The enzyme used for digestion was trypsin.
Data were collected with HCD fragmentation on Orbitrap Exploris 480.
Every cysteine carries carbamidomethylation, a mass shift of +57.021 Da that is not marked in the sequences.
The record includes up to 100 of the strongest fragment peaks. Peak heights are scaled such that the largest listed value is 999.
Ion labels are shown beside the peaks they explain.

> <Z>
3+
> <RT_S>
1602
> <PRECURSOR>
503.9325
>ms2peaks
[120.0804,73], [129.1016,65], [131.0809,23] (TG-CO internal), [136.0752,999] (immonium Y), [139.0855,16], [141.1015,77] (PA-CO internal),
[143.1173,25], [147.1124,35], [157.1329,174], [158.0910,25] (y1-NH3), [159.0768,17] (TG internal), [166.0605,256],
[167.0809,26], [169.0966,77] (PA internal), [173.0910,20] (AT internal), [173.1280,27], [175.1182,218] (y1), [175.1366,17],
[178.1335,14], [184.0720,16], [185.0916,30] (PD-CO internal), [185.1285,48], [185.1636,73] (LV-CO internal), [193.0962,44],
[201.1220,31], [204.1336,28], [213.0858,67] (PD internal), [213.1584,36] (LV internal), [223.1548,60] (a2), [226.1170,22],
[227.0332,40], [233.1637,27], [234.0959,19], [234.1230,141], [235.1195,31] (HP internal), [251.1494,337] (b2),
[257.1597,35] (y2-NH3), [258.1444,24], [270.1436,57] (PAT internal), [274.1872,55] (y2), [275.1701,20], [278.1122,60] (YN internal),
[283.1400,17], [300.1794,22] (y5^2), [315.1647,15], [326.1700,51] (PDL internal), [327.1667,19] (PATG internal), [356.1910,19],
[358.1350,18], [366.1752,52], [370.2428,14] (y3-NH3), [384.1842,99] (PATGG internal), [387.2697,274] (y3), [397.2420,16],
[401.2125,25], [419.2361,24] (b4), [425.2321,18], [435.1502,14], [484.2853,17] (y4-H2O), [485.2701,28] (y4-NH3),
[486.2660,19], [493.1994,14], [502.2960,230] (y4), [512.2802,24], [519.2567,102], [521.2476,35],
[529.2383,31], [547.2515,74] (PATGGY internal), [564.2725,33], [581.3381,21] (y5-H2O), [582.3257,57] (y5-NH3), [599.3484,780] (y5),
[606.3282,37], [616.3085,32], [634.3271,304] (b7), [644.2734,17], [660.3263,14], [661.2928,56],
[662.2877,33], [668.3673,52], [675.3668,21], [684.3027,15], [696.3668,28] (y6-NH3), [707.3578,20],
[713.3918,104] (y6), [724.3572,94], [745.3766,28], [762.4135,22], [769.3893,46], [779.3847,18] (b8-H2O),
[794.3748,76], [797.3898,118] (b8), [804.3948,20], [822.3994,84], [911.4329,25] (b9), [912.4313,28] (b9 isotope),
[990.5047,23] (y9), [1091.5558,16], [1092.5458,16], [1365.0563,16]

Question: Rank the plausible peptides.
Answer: IHPATGGYNPDLVR
Certainty: 99%

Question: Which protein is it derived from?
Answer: Filamin-B (FLNB, O75369), residues 636 to 649.

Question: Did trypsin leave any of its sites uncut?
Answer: None.

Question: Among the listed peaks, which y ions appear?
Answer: y1, y2, y3, y4, y5, y6 and y9.